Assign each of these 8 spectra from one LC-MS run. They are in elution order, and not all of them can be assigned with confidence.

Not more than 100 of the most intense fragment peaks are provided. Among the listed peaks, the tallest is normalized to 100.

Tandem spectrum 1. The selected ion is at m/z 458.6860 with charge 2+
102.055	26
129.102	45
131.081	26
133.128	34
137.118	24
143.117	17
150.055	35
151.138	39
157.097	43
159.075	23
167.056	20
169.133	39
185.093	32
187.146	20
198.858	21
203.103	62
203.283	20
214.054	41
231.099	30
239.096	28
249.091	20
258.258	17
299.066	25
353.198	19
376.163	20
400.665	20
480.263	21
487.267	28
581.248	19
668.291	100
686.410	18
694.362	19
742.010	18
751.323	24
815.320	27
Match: TM[+15.9949]SC[+125.0477]SDK[+4.0251]
Match probability: 85%
What each peak is:
668.29,y_5
151.14,y_1
133.13,y_1-H2O
185.09,b_2-CH4SO
815.32,y_6
751.32,y_6-CH4SO
249.09,b_2
581.25,y_4
353.20,y_3

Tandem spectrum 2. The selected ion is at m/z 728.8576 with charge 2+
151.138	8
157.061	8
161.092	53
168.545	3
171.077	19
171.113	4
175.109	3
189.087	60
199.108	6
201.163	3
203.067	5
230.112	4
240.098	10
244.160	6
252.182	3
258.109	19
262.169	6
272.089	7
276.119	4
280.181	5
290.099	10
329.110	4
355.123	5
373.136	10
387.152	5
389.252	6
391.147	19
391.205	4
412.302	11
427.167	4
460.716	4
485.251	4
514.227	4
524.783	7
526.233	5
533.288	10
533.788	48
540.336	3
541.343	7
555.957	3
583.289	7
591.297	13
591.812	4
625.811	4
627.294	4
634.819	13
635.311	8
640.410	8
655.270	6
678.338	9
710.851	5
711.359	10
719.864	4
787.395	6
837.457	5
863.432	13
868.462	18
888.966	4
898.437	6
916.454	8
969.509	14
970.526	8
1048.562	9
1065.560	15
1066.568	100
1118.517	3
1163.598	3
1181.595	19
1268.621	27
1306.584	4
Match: TSSDPTC[+125.0477]VEK[+4.0251]EK[+4.0251]
Match probability: 90%
What each peak is:
1066.57,y_8
189.09,b_2
161.09,a_2
533.79,y_8 2+
1268.62,y_10
258.11,b_3-H2O
1181.60,y_9
171.08,b_2-H2O
391.15,b_4
868.46,y_6
969.51,y_7
591.30,y_9 2+
634.82,y_10 2+
412.30,y_3
373.14,b_4-H2O
290.10,SSD internal
678.34,y_11 2+
1048.56,y_8-H2O
640.41,y_5
151.14,y_1
524.78,y_8-H2O 2+
272.09,SSD-H2O internal
541.34,y_4
787.40,PTC[+125.0477]VEK[+4.0251] internal
199.11,PT internal
262.17,y_2-H2O
203.07,SD internal
280.18,y_2
526.23,PTC[+125.0477]V internal
387.15,SSDP internal
171.11,PT-CO internal
625.81,y_10-H2O 2+
276.12,b_3
427.17,PTC[+125.0477] internal
1306.58,b_11
1163.60,y_9-H2O

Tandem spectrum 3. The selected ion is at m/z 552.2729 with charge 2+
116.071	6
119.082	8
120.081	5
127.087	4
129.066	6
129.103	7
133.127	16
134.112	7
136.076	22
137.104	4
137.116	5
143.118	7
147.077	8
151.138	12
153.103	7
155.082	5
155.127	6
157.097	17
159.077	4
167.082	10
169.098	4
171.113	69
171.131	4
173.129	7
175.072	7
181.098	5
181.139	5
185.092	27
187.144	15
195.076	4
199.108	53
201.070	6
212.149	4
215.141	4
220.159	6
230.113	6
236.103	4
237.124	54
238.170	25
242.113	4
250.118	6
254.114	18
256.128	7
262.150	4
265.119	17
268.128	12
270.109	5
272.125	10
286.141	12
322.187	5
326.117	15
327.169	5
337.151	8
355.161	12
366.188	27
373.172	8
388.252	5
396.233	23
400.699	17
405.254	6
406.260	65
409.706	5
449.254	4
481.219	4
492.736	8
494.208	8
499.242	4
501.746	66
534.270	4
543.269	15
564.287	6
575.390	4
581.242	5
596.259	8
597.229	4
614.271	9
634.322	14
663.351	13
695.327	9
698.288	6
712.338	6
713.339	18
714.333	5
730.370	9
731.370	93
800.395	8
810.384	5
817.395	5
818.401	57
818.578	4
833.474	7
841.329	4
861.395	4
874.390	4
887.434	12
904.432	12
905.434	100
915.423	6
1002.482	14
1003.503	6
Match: TPSSPC[+125.0477]PASK[+4.0251]
Match probability: 90%
What each peak is:
905.43,y_8
731.37,y_6
171.11,a_2
501.75,y_9 2+
406.26,y_4
818.40,y_7
199.11,b_2
185.09,PS internal
366.19,y_6 2+
238.17,y_2
254.11,PSS-H2O internal
400.70,y_7-H2O 2+
157.10,PS-CO internal
133.13,y_1-H2O
543.27,precursor-H2O 2+
326.12,PC[+125.0477] internal
1002.48,y_9
634.32,y_5
151.14,y_1
887.43,y_8-H2O
268.13,b_3-H2O
286.14,b_3
355.16,b_4-H2O
272.13,PSS internal
167.08,PS-H2O internal
494.21,PC[+125.0477]PA internal
147.08,SS-CO internal
373.17,b_4
800.40,y_7-H2O
492.74,y_9-H2O 2+
134.11,y_1-NH3
256.13,PAS internal
175.07,SS internal
698.29,b_6
220.16,y_2-H2O
581.24,PC[+125.0477]PAS internal
409.71,y_7 2+
388.25,y_4-H2O
181.10,b_2-H2O
169.10,PA internal
159.08,AS internal

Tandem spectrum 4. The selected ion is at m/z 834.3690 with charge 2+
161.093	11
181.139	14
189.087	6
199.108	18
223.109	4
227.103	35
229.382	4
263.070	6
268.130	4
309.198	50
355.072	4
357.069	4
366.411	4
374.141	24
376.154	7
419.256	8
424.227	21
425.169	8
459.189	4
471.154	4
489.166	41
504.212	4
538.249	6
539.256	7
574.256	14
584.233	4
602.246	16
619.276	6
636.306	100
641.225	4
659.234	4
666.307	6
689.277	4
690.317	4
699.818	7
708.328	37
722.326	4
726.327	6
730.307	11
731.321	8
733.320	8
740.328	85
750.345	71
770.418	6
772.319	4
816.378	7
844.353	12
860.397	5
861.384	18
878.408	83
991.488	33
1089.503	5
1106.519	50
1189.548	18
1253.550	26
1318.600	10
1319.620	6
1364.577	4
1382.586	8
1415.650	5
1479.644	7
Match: TSPEM[Oxidation]DIQNPDDGAR[Label:13C(6)]
Match probability: 99%
Elemental formula: C59[13C]6H104N20O29S; Monoisotopic mass: 1666.7200 Da; Backbone bonds with an ion: 12 of 14
What each peak is:
636.31,y_6
740.33,y_13 2+
878.41,y_8
750.35,y_7
309.20,y_3
1106.52,y_10
489.17,PEM[Oxidation]D internal
708.33,y_13-CH4SO 2+
227.10,PE internal
991.49,y_9
1253.55,y_11
374.14,PEM[Oxidation] internal
424.23,y_4
1189.55,y_11-CH4SO
861.38,y_8-NH3
199.11,PE-CO internal
602.25,PEM[Oxidation]DI internal
181.14,y_1
161.09,a_2
730.31,PEM[Oxidation]DIQ internal
1318.60,y_12-CH4SO
1382.59,y_12
733.32,y_7-NH3
731.32,y_13-H2O 2+
539.26,y_5
1479.64,y_13
376.15,M[Oxidation]DI internal
726.33,b_7-CH4SO
189.09,b_2
263.07,M[Oxidation]D internal
619.28,y_6-NH3
1415.65,y_13-CH4SO
1089.50,y_10-NH3
860.40,y_8-H2O
1364.58,y_12-H2O
772.32,b_7-H2O
659.23,b_6-H2O
504.21,M[Oxidation]DIQ internal
268.13,b_3-H2O

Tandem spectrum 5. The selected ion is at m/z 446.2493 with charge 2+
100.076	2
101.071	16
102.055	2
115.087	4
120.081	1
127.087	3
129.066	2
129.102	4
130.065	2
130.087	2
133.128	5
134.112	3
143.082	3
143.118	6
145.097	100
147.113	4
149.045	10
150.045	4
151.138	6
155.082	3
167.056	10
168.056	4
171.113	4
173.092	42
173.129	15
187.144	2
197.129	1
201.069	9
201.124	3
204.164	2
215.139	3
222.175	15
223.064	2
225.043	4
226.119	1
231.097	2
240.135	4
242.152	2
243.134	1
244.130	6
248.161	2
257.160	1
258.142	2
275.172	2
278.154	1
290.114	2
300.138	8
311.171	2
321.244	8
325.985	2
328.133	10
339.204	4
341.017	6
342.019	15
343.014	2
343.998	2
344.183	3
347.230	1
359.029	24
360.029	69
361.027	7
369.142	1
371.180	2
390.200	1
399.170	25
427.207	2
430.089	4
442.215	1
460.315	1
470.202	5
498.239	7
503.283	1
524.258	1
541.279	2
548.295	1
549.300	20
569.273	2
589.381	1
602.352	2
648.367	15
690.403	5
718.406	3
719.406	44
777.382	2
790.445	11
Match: TAAVC[+125.0477]VAK[+4.0251]
Match probability: 90%
What each peak is:
145.10,a_2
719.41,y_6
173.09,b_2
399.17,AVC[+125.0477] internal
549.30,y_4
648.37,y_5
222.18,y_2
790.45,y_7
328.13,VC[+125.0477] internal
300.14,VC[+125.0477]-CO internal
321.24,y_3
498.24,AVC[+125.0477]V internal
143.12,AV-CO internal
151.14,y_1
244.13,b_3
133.13,y_1-H2O
171.11,AV internal
115.09,AA-CO internal
155.08,b_2-H2O
143.08,AA internal
134.11,y_1-NH3
204.16,y_2-H2O
242.15,AAV internal
226.12,b_3-H2O

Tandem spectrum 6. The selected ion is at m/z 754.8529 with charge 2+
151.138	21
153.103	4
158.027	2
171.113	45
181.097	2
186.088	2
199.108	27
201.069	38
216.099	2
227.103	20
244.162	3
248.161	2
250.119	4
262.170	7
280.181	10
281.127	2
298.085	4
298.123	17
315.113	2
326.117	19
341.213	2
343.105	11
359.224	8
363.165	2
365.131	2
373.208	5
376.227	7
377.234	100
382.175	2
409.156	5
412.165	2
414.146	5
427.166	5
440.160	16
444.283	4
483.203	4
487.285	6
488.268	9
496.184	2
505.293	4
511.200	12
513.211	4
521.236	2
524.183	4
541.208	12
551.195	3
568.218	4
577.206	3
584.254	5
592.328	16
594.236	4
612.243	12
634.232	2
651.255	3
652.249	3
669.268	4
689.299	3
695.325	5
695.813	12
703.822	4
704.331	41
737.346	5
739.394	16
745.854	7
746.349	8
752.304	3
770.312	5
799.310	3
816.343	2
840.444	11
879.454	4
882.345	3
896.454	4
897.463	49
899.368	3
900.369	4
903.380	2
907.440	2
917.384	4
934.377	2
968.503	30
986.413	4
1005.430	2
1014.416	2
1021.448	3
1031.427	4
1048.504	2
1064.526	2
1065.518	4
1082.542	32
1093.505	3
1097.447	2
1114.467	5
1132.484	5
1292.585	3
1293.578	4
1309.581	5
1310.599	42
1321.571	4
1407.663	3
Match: TPC[+125.0477]NAGTFSQPEK[+4.0251]
Match probability: 90%
What each peak is:
377.23,y_3
897.46,y_8
171.11,a_2
1310.60,y_11
704.33,y_12 2+
1082.54,y_10
968.50,y_9
199.11,b_2
151.14,y_1
227.10,PE internal
326.12,PC[+125.0477] internal
298.12,PC[+125.0477]-CO internal
739.39,y_6
440.16,PC[+125.0477]N internal
592.33,y_5
511.20,PC[+125.0477]NA internal
612.24,b_5
695.81,y_12-NH3 2+
541.21,b_4
840.44,y_7
343.11,C[+125.0477]N internal
280.18,y_2
488.27,y_4-NH3
746.35,precursor-NH3 2+
359.22,y_3-H2O
745.85,precursor-H2O 2+
262.17,y_2-H2O
487.29,y_4-H2O
427.17,b_3
409.16,b_3-H2O
1132.48,b_10
584.25,a_5
1114.47,b_10-H2O
770.31,b_7
414.15,C[+125.0477]NA internal
695.33,y_12-H2O 2+
879.45,y_8-H2O
524.18,b_4-NH3
917.38,b_8
669.27,b_6
505.29,y_4
1065.52,y_10-NH3
986.41,b_9-H2O
594.24,b_5-H2O
568.22,PC[+125.0477]NAG internal
1293.58,y_11-NH3
513.21,a_4
900.37,b_8-H2O isotope
752.30,b_7-H2O
899.37,b_8-H2O
651.26,b_6-H2O
1407.66,y_12
1292.59,y_11-H2O
363.17,FSQ internal
186.09,NA internal
315.11,C[+125.0477]N-CO internal
216.10,SQ internal
1064.53,y_10-H2O
181.10,b_2-H2O

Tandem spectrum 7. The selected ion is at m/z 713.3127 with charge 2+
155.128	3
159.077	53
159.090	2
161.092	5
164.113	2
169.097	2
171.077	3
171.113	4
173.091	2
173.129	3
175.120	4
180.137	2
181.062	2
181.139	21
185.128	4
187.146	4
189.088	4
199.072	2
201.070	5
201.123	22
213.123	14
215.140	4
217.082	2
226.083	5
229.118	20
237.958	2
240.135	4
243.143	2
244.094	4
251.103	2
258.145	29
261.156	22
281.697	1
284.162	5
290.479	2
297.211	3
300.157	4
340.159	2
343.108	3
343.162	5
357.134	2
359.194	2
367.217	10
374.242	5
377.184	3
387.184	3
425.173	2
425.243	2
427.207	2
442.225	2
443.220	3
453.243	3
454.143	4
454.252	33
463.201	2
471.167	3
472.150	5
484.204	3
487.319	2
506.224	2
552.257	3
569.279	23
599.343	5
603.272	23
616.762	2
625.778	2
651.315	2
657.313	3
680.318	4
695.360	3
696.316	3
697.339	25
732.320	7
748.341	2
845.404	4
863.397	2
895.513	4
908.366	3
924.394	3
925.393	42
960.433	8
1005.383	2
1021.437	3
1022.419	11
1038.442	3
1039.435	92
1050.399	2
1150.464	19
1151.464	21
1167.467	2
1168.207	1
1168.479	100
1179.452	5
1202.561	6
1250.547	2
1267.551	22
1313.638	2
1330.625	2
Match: SAVENC[+125.0477]QDSWR[+6.0201]
Match probability: 90%
What each peak is:
1168.48,y_8
1039.44,y_7
159.08,b_2
925.39,y_6
454.25,y_3
258.15,b_3
697.34,y_5
569.28,y_4
1267.55,y_9
201.12,VE-CO internal
181.14,y_1
1151.46,y_8-NH3
229.12,VE internal
1150.46,y_8-H2O
1022.42,y_7-NH3
367.22,y_2
472.15,ENC[+125.0477] internal
226.08,EN-H2O internal
343.16,VEN internal
171.11,AV internal
454.14,ENC[+125.0477]-H2O internal
240.14,b_3-H2O
244.09,EN internal
300.16,AVE internal
387.18,b_4
343.11,NC[+125.0477] internal
908.37,y_6-NH3
484.20,b_5-NH3
552.26,y_4-NH3
471.17,NC[+125.0477]Q internal
463.20,y_6 2+
359.19,a_4
159.09,Imm-W
164.11,y_1-NH3

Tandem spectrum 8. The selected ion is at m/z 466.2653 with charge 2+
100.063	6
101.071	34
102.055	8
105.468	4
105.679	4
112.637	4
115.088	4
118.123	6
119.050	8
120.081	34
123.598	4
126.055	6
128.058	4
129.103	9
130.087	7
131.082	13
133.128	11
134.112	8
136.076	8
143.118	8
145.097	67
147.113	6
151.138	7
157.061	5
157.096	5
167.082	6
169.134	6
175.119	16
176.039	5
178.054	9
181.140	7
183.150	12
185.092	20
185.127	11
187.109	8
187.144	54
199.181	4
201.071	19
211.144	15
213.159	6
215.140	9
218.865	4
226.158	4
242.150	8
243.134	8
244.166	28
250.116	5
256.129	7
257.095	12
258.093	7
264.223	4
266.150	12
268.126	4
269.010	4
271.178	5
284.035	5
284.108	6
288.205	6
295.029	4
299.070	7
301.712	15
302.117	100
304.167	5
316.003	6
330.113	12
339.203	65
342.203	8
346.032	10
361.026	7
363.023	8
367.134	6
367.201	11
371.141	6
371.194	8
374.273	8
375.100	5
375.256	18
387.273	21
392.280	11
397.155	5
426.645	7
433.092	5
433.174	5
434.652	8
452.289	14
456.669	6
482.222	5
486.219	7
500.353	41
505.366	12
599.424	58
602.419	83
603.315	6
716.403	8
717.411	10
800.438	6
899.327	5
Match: TC[+125.0477]PIQIK[+4.0251]
Match probability: 80%
What each peak is:
302.12,a_2
602.42,y_5
339.20,PIQ internal
101.07,Imm-Q
375.26,y_3-NH3
301.71,y_5 2+
452.29,PIQI internal
505.37,y_4
330.11,b_2
392.28,y_3
133.13,y_1-H2O
374.27,y_3-H2O
134.11,y_1-NH3
151.14,y_1
264.22,y_2

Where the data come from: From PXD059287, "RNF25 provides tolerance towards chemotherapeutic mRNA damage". The biological material was derived from Homo sapiens. Sample details: strain: HAP1; material: cells; dose: 5 µM; time: 4 hours; extract: diGly (ubiquitin remnant) peptide enrichment. Peptides were generated by digestion with trypsin. Mass spectrometer Q Exactive Plus, fragmentation HCD.